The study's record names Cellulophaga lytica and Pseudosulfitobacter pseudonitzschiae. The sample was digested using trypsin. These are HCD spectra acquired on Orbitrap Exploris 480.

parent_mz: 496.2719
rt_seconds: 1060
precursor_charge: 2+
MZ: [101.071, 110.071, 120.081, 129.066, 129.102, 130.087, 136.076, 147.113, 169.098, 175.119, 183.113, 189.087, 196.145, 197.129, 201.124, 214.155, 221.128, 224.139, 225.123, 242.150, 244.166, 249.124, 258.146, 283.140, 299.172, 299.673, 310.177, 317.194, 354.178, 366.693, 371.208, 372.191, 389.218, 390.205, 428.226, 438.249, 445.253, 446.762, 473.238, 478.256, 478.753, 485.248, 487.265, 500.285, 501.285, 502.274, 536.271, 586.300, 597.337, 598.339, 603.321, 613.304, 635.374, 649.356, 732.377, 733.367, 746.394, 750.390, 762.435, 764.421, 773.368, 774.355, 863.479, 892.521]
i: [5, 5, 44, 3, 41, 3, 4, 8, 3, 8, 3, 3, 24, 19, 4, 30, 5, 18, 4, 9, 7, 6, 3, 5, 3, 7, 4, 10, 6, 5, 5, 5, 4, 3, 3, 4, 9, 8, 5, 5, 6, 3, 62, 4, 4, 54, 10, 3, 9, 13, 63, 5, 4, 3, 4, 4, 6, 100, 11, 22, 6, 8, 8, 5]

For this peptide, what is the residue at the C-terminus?
Arginine, i.e. R.

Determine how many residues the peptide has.
The peptide is 9 residues long.

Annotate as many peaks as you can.
  175.119 y1
  317.194 y3
  445.253 y4
  502.274 y5
  603.321 y6
  750.390 y7
  863.479 y8
  242.150 b2
  389.218 b3
  428.226 y4-NH3
  485.248 y5-NH3
  586.300 y6-NH3
  732.377 y7-H2O
  733.367 y7-NH3
  366.693 y7-H2O++
  224.139 b2-H2O
  225.123 b2-NH3
  371.208 b3-H2O
  372.191 b3-NH3
  473.238 b4-NH3
  101.071 a1
  214.155 a2
  487.265 parent-H2O++
  221.128 internal-FT-CO
  249.124 internal-FT
  120.081 immonium F

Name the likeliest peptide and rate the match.
QLFTGQAAR - 0.99